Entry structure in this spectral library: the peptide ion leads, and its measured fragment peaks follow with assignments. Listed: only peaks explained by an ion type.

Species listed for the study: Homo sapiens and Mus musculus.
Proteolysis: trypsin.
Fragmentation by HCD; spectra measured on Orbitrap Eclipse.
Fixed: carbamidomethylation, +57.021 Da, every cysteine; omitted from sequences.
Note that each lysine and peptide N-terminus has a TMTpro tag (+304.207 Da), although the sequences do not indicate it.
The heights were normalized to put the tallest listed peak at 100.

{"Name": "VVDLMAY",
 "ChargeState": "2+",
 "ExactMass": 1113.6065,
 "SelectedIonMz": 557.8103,
 "ms2": [[136.076, 10, "Imm-Y"], [175.090, 2, "internal MA-CO"], [182.081, 21, "y1"], [203.085, 1, "internal MA"], [253.118, 7, "y2"], [305.215, 4, "cleaved tag"], [376.288, 7, "a1"], [404.283, 18, "b1"], [503.351, 8, "b2"], [618.378, 100, "b3"], [703.467, 8, "a4"], [731.462, 43, "b4"], [834.508, 1, "a5"], [862.502, 4, "b5"]]}
Chance of being right: 99%

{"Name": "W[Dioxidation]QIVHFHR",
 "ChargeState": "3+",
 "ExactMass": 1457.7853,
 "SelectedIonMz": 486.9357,
 "ms2": [[158.092, 13, "y1-NH3"], [175.119, 80, "y1"], [237.135, 10, "internal VH"], [257.140, 19, "internal HF-CO"], [285.135, 45, "internal HF"], [295.152, 30, "y2-NH3"], [298.656, 16, "y4^2+"], [305.215, 17, "cleaved tag"], [312.178, 34, "y2"], [384.203, 11, "internal VHF"], [442.220, 19, "y3-NH3"], [459.247, 59, "y3"], [495.289, 18, "a1"], [523.284, 100, "b1"], [579.279, 15, "y4-NH3"], [596.306, 90, "y4"], [623.348, 33, "a2"], [651.343, 94, "b2"], [695.374, 51, "y5"], [736.432, 19, "a3"], [764.426, 31, "b3"], [808.458, 14, "y6"], [863.495, 13, "b4"], [936.516, 12, "y7"]]}
Chance of being right: 90%

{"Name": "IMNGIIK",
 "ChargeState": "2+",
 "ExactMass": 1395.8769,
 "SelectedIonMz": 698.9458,
 "ms2": [[285.156, 7, "internal NGI"], [303.112, 11, "internal MNG"], [305.214, 82, "cleaved tag"], [390.304, 59, "a1"], [416.196, 7, "internal MNGI"], [418.299, 95, "b1"], [451.320, 100, "y1"], [549.339, 33, "b2"], [564.404, 41, "y2"], [663.382, 27, "b3"], [677.487, 8, "y3"], [720.403, 55, "b4"], [734.509, 17, "y4"], [805.492, 32, "a5"], [833.487, 55, "b5"], [848.552, 14, "y5"], [946.570, 25, "b6"], [979.592, 20, "y6"]]}
Chance of being right: 99%

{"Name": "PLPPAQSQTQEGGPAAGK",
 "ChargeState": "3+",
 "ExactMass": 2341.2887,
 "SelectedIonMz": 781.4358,
 "ms2": [[141.102, 5, "internal PA-CO"], [155.081, 3, "internal GP"], [169.097, 6, "internal PA"], [212.103, 5, "internal GGP"], [216.098, 4, "internal QS"], [226.118, 3, "internal GPA"], [230.113, 5, "internal QT"], [266.150, 5, "internal PPA"], [297.156, 4, "internal PAQ"], [305.214, 17, "cleaved tag"], [374.272, 4, "a1"], [394.209, 12, "internal PPAQ"], [451.320, 11, "y1"], [481.241, 4, "internal PPAQS"], [487.356, 30, "a2"], [508.342, 44, "y2"], [515.351, 100, "b2"], [579.379, 26, "y3"], [609.299, 5, "internal PPAQSQ"], [612.404, 5, "b3"], [650.416, 8, "y4"], [747.468, 16, "y5"], [804.490, 7, "y6"], [861.511, 12, "y7"], [908.552, 11, "b6"], [990.552, 3, "y8"], [995.584, 4, "b7"], [1123.643, 4, "b8"]]}
Chance of being right: 99%

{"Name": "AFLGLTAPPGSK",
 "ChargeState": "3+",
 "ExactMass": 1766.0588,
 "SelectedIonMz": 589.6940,
 "ms2": [[120.081, 8, "Imm-F"], [155.081, 8, "internal PG"], [305.214, 24, "cleaved tag"], [337.711, 8, "y4-H2O^2+"], [346.717, 40, "y4^2+"], [348.257, 7, "a1"], [376.252, 34, "b1"], [395.243, 61, "y5^2+"], [451.320, 39, "y1"], [523.320, 59, "b2"], [538.352, 18, "y2"], [595.374, 48, "y3"], [608.409, 7, "a3"], [636.404, 45, "b3"], [692.426, 69, "y4"], [693.425, 100, "b4"], [778.514, 8, "a5"], [789.478, 35, "y5"], [806.510, 24, "b5"], [889.546, 22, "b6-H2O"], [907.557, 13, "b6"]]}
Chance of being right: 99%